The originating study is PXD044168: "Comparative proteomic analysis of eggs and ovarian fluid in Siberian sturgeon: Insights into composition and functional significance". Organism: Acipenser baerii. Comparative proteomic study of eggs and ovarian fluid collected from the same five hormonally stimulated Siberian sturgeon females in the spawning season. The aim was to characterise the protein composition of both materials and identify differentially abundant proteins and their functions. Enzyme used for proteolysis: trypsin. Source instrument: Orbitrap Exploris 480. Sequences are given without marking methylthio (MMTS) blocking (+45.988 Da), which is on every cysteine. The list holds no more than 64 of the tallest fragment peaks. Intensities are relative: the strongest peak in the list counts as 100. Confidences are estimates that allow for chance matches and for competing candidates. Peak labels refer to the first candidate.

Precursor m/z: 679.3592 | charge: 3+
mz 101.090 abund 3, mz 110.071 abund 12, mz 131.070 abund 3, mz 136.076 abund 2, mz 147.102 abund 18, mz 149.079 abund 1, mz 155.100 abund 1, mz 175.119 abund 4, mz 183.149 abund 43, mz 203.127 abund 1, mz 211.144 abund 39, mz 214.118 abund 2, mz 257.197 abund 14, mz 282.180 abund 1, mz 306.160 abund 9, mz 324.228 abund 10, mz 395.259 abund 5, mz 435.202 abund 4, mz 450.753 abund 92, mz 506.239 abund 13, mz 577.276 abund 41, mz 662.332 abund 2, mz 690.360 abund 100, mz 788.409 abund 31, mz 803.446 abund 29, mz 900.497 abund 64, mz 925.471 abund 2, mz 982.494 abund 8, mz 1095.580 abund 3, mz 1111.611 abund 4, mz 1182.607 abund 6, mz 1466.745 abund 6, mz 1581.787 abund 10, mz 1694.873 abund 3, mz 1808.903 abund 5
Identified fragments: 175.12 (y(1) +R) | 788.41 (y(8)) | 925.47 (y(9) +H) | 982.49 (y(10) +G) | 1095.58 (y(11) +L) | 1182.61 (y(12) +S) | 1466.75 (y(16)) | 1581.79 (y(17) +N[Deamidated]) | 1694.87 (y(18) +I) | 1808.90 (y(19) +N) | 1111.61 (b(12)) | 211.14 (b(2)-17) | 110.07 (imm. H)
Candidates, best first: {"KVNIN[Deamidated]GGAVSLGHPIGMSGAR": "90%"}
Precursor error: -3.7 ppm | Bonds covered: 10 of 20 | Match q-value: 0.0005 | Protein match: acetyl-CoA C-acetyltransferase (acat1, A0AAD8DGJ0) | Location: 367-387 | Observed mass: 2035.056 Da | Residues the ladder does not order: K1-V2, G6-V9, P14-A20